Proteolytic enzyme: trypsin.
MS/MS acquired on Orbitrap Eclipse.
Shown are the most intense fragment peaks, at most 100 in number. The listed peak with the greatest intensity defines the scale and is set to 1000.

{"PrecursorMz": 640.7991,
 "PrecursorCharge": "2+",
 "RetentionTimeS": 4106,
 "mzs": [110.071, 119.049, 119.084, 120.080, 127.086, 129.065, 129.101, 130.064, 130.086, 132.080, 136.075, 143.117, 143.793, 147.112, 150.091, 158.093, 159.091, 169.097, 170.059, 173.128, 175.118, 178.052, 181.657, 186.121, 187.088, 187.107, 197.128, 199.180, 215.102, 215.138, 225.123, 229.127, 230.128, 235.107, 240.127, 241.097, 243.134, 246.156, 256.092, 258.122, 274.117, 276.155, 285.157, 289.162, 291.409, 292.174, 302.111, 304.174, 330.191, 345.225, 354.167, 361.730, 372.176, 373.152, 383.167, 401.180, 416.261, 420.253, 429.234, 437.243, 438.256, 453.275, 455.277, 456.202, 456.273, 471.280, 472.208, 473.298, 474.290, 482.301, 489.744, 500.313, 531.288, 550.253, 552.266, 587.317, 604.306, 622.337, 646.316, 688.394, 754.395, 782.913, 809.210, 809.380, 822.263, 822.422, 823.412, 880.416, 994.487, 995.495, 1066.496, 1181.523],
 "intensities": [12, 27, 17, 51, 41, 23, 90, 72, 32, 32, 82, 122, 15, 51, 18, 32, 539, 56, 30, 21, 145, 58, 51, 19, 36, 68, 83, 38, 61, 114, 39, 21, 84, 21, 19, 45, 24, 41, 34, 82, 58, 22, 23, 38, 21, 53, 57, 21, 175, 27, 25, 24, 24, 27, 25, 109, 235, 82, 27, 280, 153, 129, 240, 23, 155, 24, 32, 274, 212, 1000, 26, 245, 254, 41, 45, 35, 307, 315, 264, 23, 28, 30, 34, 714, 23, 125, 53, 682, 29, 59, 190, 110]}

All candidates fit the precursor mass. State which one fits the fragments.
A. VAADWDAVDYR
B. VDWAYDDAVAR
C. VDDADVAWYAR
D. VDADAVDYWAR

B

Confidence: firm, 99%
Annotation: 136.075 = imm(Y), 158.093 = y1-NH3, 159.091 = imm(W), 175.118 = y1, 187.107 = a2, 215.102 = b2, 229.127 = y2-NH3, 246.156 = y2, 345.225 = y3, 373.152 = int DWA, 383.167 = b3-H2O, 401.180 = b3, 416.261 = y4, 531.288 = y5, 646.316 = y6, 809.380 = y7, 880.416 = y8, 1066.496 = y9, 1181.523 = y10